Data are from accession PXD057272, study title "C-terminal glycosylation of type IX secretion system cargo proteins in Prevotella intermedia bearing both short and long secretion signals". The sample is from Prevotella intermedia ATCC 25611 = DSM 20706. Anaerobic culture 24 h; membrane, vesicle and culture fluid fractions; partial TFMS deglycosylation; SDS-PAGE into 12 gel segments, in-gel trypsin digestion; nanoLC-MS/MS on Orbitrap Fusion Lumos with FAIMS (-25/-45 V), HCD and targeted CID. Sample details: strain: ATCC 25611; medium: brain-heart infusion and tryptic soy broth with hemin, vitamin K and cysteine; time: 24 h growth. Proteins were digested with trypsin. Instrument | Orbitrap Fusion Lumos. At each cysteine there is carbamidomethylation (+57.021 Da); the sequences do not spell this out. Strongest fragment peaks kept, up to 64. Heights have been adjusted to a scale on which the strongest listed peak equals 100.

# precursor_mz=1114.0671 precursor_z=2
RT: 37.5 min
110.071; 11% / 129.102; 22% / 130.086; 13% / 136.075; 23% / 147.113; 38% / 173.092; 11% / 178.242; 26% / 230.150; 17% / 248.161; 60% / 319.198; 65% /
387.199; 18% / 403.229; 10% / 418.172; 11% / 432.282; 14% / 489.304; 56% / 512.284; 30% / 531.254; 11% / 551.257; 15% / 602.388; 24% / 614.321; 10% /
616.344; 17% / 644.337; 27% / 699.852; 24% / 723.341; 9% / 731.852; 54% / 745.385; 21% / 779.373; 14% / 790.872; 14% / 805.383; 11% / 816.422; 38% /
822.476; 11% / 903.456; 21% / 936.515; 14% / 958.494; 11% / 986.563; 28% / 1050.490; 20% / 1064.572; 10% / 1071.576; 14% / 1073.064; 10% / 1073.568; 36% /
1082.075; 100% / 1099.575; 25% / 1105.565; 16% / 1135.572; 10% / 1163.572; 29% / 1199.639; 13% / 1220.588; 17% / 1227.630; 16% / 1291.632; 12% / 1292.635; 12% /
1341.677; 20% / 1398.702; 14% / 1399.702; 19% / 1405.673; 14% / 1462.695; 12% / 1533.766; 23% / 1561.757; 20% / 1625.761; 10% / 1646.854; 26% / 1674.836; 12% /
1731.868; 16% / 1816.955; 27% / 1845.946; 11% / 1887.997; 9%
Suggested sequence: RTEGSITASM[Oxidation]LGANGYLGIATK (prob. 99%)
Modifications: oxidation on M10 | Molecular formula: C94H159N27O33S | Theoretical neutral mass: 2226.1314 Da | Matched intensity: 72% | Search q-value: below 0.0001 | Measured neutral mass: 2226.120 Da | Order not shown by the fragments: R1-E3, G4-S5
Peaks accounted for:
110.071; 11% [?] / 129.102; 22% [y1-H2O] / 130.086; 13% [y1-NH3] / 136.075; 23% [imm(Y)] / 147.113; 38% [y1] / 173.092; 11% [internal-TA] / 178.242; 26% [?] / 230.150; 17% [y2-H2O] / 248.161; 60% [y2] / 319.198; 65% [y3] /
387.199; 18% [b3] / 403.229; 10% [?] / 418.172; 11% [?] / 432.282; 14% [y4] / 489.304; 56% [y5] / 512.284; 30% [?] / 531.254; 11% [b5] / 551.257; 15% [?] / 602.388; 24% [y6] / 614.321; 10% [?] /
616.344; 17% [a6] / 644.337; 27% [b6] / 699.852; 24% [?] / 723.341; 9% [b15-NH3^2] / 731.852; 54% [b15^2] / 745.385; 21% [b7] / 779.373; 14% [?] / 790.872; 14% [?] / 805.383; 11% [?] / 816.422; 38% [b8] /
822.476; 11% [y8] / 903.456; 21% [b9] / 936.515; 14% [y9] / 958.494; 11% [?] / 986.563; 28% [?] / 1050.490; 20% [b10] / 1064.572; 10% [y11] / 1071.576; 14% [?] / 1073.064; 10% [?] / 1073.568; 36% [?] /
1082.075; 100% [p-CH4SO^2] / 1099.575; 25% [b11-CH4SO] / 1105.565; 16% [p-NH3^2] / 1135.572; 10% [a11] / 1163.572; 29% [b11] / 1199.639; 13% [?] / 1220.588; 17% [b12] / 1227.630; 16% [b13-CH4SO] / 1291.632; 12% [b13] / 1292.635; 12% [b13+i] /
1341.677; 20% [b14-CH4SO] / 1398.702; 14% [b15-CH4SO] / 1399.702; 19% [b15-CH4SO+i] / 1405.673; 14% [b14] / 1462.695; 12% [b15] / 1533.766; 23% [?] / 1561.757; 20% [b16-CH4SO] / 1625.761; 10% [b16] / 1646.854; 26% [?] / 1674.836; 12% [b17-CH4SO] /
1731.868; 16% [b18-CH4SO] / 1816.955; 27% [?] / 1845.946; 11% [?] / 1887.997; 9% [?]